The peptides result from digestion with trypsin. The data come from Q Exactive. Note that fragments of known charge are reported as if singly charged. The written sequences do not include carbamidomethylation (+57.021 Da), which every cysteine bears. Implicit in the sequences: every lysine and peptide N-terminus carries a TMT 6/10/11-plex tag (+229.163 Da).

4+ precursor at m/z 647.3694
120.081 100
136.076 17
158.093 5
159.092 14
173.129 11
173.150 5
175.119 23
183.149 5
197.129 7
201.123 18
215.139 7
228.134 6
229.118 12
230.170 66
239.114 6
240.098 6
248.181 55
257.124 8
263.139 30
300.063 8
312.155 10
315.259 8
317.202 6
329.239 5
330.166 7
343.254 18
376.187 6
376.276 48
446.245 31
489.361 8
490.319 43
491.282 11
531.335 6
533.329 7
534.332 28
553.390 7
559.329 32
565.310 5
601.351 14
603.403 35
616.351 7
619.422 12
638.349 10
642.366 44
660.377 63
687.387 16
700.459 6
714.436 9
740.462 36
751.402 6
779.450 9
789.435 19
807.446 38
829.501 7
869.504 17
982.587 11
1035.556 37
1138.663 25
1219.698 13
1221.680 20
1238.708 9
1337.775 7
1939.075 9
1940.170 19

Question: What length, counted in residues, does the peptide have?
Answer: The peptide has 18 residues.

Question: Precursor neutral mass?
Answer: The expression (m/z − 1.00728) × 4 evaluates to 2585.448 Da.

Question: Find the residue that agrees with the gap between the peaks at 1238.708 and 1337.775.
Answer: Observed 99.067, residue mass 99.068, matched to valine (V).

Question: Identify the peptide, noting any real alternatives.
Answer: SELTFLDLTVQQIEHLNK
Assignment confidence: confident

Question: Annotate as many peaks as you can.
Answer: imm. F (120.081) | intact tag (230.170) | b4 (660.377) | y1 (376.276) | b4-H2O (642.366) | y2 (490.319) | b5 (807.446) | b7 (1035.556) | y4 (740.462) | y3 (603.403) | b3 (559.329) | b2 (446.245) | y8-NH3 (1221.680) | b5-H2O (789.435) | int(TV) (201.123) | y5 (869.504) | int(LD) (229.118) | y6 (982.587) | int(TV-CO) (173.129) | int(DLT-H2O) (312.155) | a5 (779.450) | y8 (1238.708) | int(QQ) (257.124) | int(DLT) (330.166) | int(LT-H2O) (197.129) | y9 (1337.775) | int(LT) (215.139) | int(FLD) (376.187) | int(VQ) (228.134) | b1 (317.202) | a3 (531.335)

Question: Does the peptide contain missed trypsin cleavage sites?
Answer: None were missed.